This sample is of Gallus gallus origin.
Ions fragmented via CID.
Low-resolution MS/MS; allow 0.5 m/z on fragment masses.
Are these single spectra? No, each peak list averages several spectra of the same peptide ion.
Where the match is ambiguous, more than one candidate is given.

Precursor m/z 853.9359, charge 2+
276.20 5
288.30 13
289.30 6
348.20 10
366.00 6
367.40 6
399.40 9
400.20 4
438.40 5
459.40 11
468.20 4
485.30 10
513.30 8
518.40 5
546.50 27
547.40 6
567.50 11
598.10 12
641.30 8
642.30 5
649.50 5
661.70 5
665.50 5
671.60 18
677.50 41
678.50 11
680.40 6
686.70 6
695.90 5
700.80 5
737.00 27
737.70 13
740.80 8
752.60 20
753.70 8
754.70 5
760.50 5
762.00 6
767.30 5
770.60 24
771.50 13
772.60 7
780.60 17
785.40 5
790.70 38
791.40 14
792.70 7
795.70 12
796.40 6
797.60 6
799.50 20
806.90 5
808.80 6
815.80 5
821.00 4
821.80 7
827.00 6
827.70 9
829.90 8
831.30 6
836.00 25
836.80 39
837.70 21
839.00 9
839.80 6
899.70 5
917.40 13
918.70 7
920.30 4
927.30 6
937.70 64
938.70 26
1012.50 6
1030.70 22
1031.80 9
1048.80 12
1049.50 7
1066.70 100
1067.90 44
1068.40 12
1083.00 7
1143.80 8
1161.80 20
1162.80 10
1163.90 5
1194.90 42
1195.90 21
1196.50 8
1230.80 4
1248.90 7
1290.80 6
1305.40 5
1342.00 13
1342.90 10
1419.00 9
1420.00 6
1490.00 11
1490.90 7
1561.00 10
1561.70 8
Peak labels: 459.40 (y5); 546.50 (y6 +S); 677.50 (y7 +M); 790.70 (y8 +L); 937.70 (y9 +F); 1066.70 (y10 +E); 1194.90 (y11 +K); 598.10 (y11 2+); 1342.00 (y12 +F); 671.60 (y12 2+); 780.60 (y14 2+ +SM); 513.30 (b4); 641.30 (b5 +K); 770.60 (b6 +E); 917.40 (b7 +F); 1030.70 (b8 +L); 1161.80 (b9 +M); 1248.90 (b10 +S); 1419.00 (b12 +GL); 1490.00 (b13 +A); 1561.00 (b14 +A); 1048.80 (y10-H2O); 348.20 (b3-H2O); 752.60 (b6-H2O); 899.70 (b7-H2O); 1143.80 (b9-H2O); 1230.80 (b10-H2O); 485.30 (a4); 547.40 (y6 13C); 678.50 (y7 13C); 753.70 (b6-H2O 13C); 771.50 (b6 13C); 938.70 (y9 13C); 1031.80 (b8 13C); 1162.80 (b9 13C); 1195.90 (y11 13C); 1342.90 (y12 13C); 1420.00 (b12 13C); 1490.90 (b13 13C)
Top candidate: FSMFKEFLMSGLAAK (99%)
Calculated mass: 1705.8572 Da
Share of listed intensity explained: 57%
Protein: Vitellogenin-1 (VTG1, P87498)
Protein positions: 633-647
Species: Gallus gallus
Order not shown by the fragments: S2-M3, G11-L12